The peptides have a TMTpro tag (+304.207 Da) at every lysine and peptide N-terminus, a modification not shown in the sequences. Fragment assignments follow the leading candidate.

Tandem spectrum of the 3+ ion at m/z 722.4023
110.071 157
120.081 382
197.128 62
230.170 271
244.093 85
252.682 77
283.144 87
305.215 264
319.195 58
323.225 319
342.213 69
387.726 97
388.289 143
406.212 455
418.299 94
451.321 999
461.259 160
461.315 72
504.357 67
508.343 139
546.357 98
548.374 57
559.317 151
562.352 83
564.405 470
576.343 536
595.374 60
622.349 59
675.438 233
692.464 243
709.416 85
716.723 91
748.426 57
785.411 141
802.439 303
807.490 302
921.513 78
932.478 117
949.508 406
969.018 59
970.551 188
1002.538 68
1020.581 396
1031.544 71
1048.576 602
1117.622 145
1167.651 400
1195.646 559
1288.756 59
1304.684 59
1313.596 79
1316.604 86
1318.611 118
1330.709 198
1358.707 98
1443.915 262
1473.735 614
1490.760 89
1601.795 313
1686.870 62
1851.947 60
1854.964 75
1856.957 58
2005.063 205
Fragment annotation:
| m/z | ion |
|---|---|
| 120.081 | immonium F |
| 244.093 | int. DQ |
| 305.215 | intact tag |
| 451.321 | y1 |
| 461.315 | b1 |
| 559.317 | y6(2+) |
| 564.405 | y2 |
| 576.343 | b2 |
| 675.438 | y3-NH3 |
| 692.464 | y3 |
| 716.723 | precursor-NH3(3+) |
| 785.411 | b4-NH3 |
| 802.439 | b4 |
| 807.490 | y4 |
| 921.513 | a5 |
| 932.478 | b5-NH3 |
| 949.508 | b5 |
| 970.551 | y5 |
| 1020.581 | a6 |
| 1031.544 | b6-NH3 |
| 1048.576 | b6 |
| 1117.622 | y6 |
| 1167.651 | a7 |
| 1195.646 | b7 |
| 1330.709 | a8 |
| 1358.707 | b8 |
| 1473.735 | b9 |
| 1601.795 | b10 |
| 1686.870 | y11-H2O |
Call: RDPEFVFYDQLK [99%]
Elemental formula: C89[13C]14H155N19[15N]4O27
Calculated mass: 2164.1814 Da
Precursor mass error: +1.7 ppm
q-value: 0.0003
From protein: BOS complex subunit NCLN (Ncln, Q8VCM8)
Species: Mus musculus
Stretches of unproven order: P3-E4

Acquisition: The sample was prepared from Mus musculus. Experimental condition: strain: C57BL/6J; genotype: wild type; mixed in run: ages 6, 15, 24 and 30 months. The digesting enzyme was trypsin. Acquisition was done on Orbitrap Fusion Lumos.